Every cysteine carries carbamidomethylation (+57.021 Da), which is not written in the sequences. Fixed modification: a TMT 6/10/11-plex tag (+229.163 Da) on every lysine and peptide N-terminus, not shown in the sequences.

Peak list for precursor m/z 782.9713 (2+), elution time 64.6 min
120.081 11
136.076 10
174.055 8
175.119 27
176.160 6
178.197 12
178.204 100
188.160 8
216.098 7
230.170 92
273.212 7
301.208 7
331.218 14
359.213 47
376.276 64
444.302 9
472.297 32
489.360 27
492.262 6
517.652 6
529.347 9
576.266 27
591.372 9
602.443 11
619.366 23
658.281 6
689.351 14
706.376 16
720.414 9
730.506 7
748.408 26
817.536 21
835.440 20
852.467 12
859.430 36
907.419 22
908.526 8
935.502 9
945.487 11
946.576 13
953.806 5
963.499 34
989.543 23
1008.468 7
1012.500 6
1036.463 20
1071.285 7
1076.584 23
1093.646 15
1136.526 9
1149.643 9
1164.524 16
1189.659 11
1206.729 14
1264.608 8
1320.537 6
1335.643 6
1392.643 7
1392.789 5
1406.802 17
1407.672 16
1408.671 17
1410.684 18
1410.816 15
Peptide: ELFESQLLK
Certainty: 0.99
Formula: C67[13C]8H123N13[15N]2O20; Error: +0.2 ppm; Intensity explained: 49%; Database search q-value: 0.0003; Source protein: Cytochrome P450 7B1 (Cyp7b1, Q60991); Location: 161-169; Organism: Mus musculus; Neutral mass: 1563.928 Da; Order not fixed by the main ion series: none
Fragment matches: 120.081 = Imm-F, 230.170 = cleaved tag, 331.218 = a1, 359.213 = b1, 376.276 = y1, 444.302 = a2, 472.297 = b2, 489.360 = y2, 591.372 = a3, 602.443 = y3, 619.366 = b3, 720.414 = a4, 730.506 = y4, 748.408 = b4, 817.536 = y5, 835.440 = b5, 935.502 = a6, 945.487 = b6-H2O, 946.576 = y6, 963.499 = b6, 1076.584 = b7, 1093.646 = y7, 1189.659 = b8, 1206.729 = y8

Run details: This one is from Mus musculus. Sample conditions: run type: fraction series; material: liver; genotype: Hlcs floxed; time: 24 h fasted; tmt mix: eGFP-injected control and iCre-injected Hlcs liver knockout; fraction: 8. The protease used was trypsin. Recorded with HCD fragmentation (instrument: Orbitrap Fusion Lumos).